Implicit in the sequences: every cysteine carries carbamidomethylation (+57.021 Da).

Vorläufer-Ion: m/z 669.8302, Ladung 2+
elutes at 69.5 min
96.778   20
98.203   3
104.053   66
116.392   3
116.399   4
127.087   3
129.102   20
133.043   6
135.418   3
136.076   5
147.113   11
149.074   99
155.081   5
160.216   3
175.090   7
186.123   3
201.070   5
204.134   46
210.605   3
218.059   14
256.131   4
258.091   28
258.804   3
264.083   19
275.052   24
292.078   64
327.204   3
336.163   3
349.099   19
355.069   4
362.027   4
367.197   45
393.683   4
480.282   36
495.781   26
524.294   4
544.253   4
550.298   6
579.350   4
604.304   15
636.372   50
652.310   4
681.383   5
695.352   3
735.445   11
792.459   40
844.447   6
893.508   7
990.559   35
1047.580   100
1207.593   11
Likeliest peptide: MCGPTGVGVLYGK
Confidence: 99%
Not ruled out: none
Molecular formula: C58H95N15O17S2
Monoisotopic mass: 1337.6472 Da
Error: -1.0 ppm
Share of listed intensity explained: 71%
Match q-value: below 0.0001
From protein: Cysteine desulfurase SufS (sufS, O32164)
Taxon: Bacillus subtilis
Residues the ladder does not order: none
Matched peaks:
m/z 147.113: y1
m/z 204.134: y2
m/z 367.197: y3
m/z 480.282: y4
m/z 579.350: y5
m/z 636.372: y6
m/z 735.445: y7
m/z 792.459: y8
m/z 893.508: y9
m/z 990.559: y10
m/z 495.781: y10²⁺
m/z 1047.580: y11
m/z 524.294: y11²⁺
m/z 604.304: y12²⁺
m/z 292.078: b2
m/z 349.099: b3
m/z 129.102: y1-H2O
m/z 186.123: y2-H2O
m/z 264.083: a2
m/z 127.087: int. GP-CO
m/z 155.081: int. GP
m/z 218.059: int. CG
m/z 256.131: int. GPT
m/z 104.053: imm M
m/z 133.043: imm C(cam)
m/z 136.076: imm Y

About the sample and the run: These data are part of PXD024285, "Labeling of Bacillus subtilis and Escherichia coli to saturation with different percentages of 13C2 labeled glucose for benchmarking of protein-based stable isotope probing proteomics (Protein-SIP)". Species listed for the study: Escherichia coli and Bacillus subtilis subsp. subtilis 6051-HGW. Conditions of this sample: strain: ATCC 6051; material: cells; medium: Bacillus minimal medium with glucose; treatment: glucose-2-13C labeling; dose: 0% 13C2 glucose (natural abundance). The peptides come from proteins digested with trypsin. The fragmentation method was HCD, and the measurements were made on Q Exactive Plus.